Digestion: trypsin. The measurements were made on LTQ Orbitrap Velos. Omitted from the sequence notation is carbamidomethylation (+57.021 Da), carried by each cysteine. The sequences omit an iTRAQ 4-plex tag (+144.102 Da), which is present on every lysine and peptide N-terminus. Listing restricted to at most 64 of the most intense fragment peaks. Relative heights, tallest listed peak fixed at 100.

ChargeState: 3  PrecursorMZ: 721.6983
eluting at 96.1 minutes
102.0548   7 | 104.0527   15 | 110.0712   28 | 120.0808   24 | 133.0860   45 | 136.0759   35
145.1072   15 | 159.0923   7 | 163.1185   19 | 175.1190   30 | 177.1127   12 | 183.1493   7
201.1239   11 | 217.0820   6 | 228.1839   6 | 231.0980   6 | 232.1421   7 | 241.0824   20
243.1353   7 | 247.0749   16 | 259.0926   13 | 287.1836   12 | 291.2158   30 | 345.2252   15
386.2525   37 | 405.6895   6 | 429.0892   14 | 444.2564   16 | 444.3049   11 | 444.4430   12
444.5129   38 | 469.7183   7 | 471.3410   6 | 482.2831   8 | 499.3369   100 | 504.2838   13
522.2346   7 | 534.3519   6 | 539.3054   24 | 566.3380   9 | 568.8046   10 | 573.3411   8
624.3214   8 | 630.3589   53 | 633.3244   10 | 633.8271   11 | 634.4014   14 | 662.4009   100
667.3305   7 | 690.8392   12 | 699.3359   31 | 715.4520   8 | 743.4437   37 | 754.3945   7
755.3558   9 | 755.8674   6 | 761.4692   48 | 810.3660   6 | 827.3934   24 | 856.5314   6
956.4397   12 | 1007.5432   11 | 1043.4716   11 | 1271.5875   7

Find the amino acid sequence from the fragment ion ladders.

From precursor m/z 721.6983 and charge 3+, the neutral mass comes to 2162.073 Da.

Series: y; read from: C-terminus; start: water plus a proton (19.018):
y1 175.1190: +156.1012 = R
y3 345.2252: +170.1062 = tentatively A + V, or G + L/I, order unknown
y4 482.2831: +137.0579 = H
y5 539.3054: +57.0223 = G
y6 699.3359: +160.0305 = C(+57.02)
y7 827.3934: +128.0575 = Q
y8 956.4397: +129.0463 = E
y9 1043.4716: +87.0319 = S
y11 1271.5875: +228.1159 = tentatively D + L/I, or E + V, order unknown
Between the last y ion and the whole peptide (MH+): 891.49 = an unassigned stretch

The b-ion series, read from the N-terminus, with a start of 1.007 (one proton):
b2 287.1836: +286.1763 = perhaps A + A, after taking off the terminal +144.10
b3 386.2525: +99.0689 = V
b4 499.3369: +113.0844 = L/I
b5 662.4009: +163.0640 = Y
b6 761.4692: +99.0683 = V
b8 1007.5432: +246.0740 = tentatively D + M, order unknown

Between the cleavages of b 761.4692 and y 1271.5875, by the precursor mass: 131.03 = M
Between the cleavages of b 1007.5432 and y 1271.5875, by the precursor mass: 115.04 = D
Between the cleavages of b 1007.5432 and y 1043.4716, by the precursor mass: 113.07 = L/I

Result: <286.1763>VLYVMDLSEQCGH<170.1062>R, incomplete where a mass is shown. Mass does not tell L from I, so L stands for either.

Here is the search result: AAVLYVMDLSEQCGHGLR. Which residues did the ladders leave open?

- [+144.1021]-AA: calculated 286.176, observed 286.1763
- GL: calculated 170.106, observed 170.1062
Whole peptide: calculated 2162.073 Da, measured 2162.073.

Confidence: very strong, 99%
Interpreted peaks: Imm-E at 102.0548, Imm-M at 104.0527, Imm-H at 110.0712, Imm-Y at 136.0759, tag ion at 145.1072, y1 at 175.1190, int(LS) at 201.1239, int(SE) at 217.0820, int(MD) at 247.0749, b2 at 287.1836, y3 at 345.2252, b3 at 386.2525, y7-NH3²⁺ at 405.6895, y8-H2O²⁺ at 469.7183, a4 at 471.3410, y4 at 482.2831, b4 at 499.3369, y9²⁺ at 522.2346, y5 at 539.3054, a5 at 634.4014, b5 at 662.4009, y6 at 699.3359, b6 at 761.4692, y7-NH3 at 810.3660, y7 at 827.3934, y8 at 956.4397, b8 at 1007.5432, y9 at 1043.4716, y11 at 1271.5875